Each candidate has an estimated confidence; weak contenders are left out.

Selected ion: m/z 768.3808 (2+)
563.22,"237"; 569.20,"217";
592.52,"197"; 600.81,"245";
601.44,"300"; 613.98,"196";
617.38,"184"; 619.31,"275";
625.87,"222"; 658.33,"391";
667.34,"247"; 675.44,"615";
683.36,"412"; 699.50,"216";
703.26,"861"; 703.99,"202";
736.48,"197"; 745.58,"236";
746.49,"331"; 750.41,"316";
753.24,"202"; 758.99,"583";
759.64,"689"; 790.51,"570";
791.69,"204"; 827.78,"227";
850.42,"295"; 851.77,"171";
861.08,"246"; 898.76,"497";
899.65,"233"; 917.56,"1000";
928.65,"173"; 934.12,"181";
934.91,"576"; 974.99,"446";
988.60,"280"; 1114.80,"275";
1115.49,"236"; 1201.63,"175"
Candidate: SVVDM(ox)APETMGALAK - strong, 90%
Modifications: oxidation on M5 | Molecular formula: C64H110N16O23S2 | Monoisotopic mass: 1534.7371 Da | Bond coverage: 4 of 14 | Protein: 4-hydroxy-tetrahydrodipicolinate synthase (mosA, Q1MJ63) | Taxon: Rhizobium johnstonii | Order not shown by the fragments: S1-V2, D4-M5, P7-K15
Fragment ions: 601.44 [b(6)-H2O], 619.31 [b(6)], 625.87 [y(12)++], 675.44 [y(13)++], 759.64 [p-H2O++], 917.56 [y(9)], 988.60 [y(10)]

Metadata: This sample is of Rhizobium johnstonii 3841 origin. Enzyme: trypsin. Instrument = LTQ Orbitrap; fragmentation = CID. Expect fragment mass errors of up to 0.5 m/z.